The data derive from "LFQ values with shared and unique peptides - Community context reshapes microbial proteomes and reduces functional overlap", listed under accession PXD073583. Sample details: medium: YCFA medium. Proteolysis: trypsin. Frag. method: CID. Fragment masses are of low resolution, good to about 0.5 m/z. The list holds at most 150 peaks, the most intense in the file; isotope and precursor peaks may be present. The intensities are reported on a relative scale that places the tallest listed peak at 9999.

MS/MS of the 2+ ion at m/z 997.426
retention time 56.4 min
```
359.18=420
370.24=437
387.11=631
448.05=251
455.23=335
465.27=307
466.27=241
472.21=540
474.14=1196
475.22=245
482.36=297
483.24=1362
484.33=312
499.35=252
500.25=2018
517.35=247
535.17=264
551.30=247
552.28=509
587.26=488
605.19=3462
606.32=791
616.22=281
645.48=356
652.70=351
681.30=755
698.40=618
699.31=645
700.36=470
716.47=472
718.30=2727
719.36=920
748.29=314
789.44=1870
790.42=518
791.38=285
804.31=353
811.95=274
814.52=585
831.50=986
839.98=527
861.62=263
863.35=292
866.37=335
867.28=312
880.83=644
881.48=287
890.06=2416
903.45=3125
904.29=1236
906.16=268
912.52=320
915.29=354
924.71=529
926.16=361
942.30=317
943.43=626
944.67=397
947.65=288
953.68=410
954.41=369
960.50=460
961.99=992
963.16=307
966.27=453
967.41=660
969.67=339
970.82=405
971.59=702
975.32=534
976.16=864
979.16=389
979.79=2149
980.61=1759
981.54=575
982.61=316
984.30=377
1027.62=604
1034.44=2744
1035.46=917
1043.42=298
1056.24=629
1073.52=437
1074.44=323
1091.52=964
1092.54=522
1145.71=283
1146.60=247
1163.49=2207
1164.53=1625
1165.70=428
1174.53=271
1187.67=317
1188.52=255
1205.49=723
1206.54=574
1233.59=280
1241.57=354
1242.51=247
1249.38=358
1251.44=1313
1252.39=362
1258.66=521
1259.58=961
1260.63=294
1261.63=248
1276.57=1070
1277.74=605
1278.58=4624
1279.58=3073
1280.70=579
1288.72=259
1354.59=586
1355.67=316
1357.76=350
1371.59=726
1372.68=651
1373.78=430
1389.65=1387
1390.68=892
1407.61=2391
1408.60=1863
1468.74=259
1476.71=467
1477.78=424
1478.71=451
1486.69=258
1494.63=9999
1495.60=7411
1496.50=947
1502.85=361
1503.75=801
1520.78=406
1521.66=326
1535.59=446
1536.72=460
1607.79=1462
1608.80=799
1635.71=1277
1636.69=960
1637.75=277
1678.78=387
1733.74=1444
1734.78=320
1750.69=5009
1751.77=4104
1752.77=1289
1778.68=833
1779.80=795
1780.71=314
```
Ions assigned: 1494.63 is y13 | 1495.60 is y13 M+1 | 1750.69 is b16 | 1278.58 is y11 | 1751.77 is b16 M+1 | 605.19 is y5 | 903.45 is y8 | 1279.58 is y11 M+1 | 1034.44 is y9 | 718.30 is y6 | 890.06 is y16++ | 1407.61 is y12 | 1163.49 is y10 | 500.25 is b5 | 789.44 is y7 | 1408.60 is y12 M+1 | 1164.53 is y10 M+1 | 1607.79 is y14 | 1733.74 is b16-NH3 | 1389.65 is b13 | 483.24 is b5-NH3 | 1635.71 is b15 | 904.29 is y8 M+1 | 474.14 is y4 | 1276.57 is b12 | 831.50 is b8 | 1091.52 is b10 | 1259.58 is b12-NH3 | 1636.69 is b15 M+1 | 719.36 is y6 M+1 | 1035.46 is y9 M+1 | 1390.68 is b13 M+1 | 1778.68 is y16 | 1608.80 is y14 M+1 | 1779.80 is y16 M+1 | 606.32 is y5 M+1 | 1371.59 is b13-H2O | 1205.49 is b11 | 699.31 is b7-NH3 | 387.11 is b4 | 943.43 is b9-NH3 | 698.40 is b7-H2O | 1277.74 is b12 M+1 | 1206.54 is b11 M+1 | 1092.54 is b10 M+1 | 790.42 is y7 M+1 | 716.47 is b7 | 1476.71 is y13-H2O | 960.50 is b9 | 370.24 is b4-NH3 | 1073.52 is b10-H2O | 1477.78 is y13-H2O M+1 | 1520.78 is b14 | 1521.66 is b14 M+1 | 1734.78 is b16-NH3 M+1 | 484.33 is b5-NH3 M+1 | 475.22 is y4 M+1
Peptide call: SQGNISEDEMNALMDDPK
Chance of being right: 99%
Mods: none
Chemical formula: C79H128N22O34S2
Matched intensity: 68%
Bond coverage: 14 of 17
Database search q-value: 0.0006
Measured neutral mass: 1992.837 Da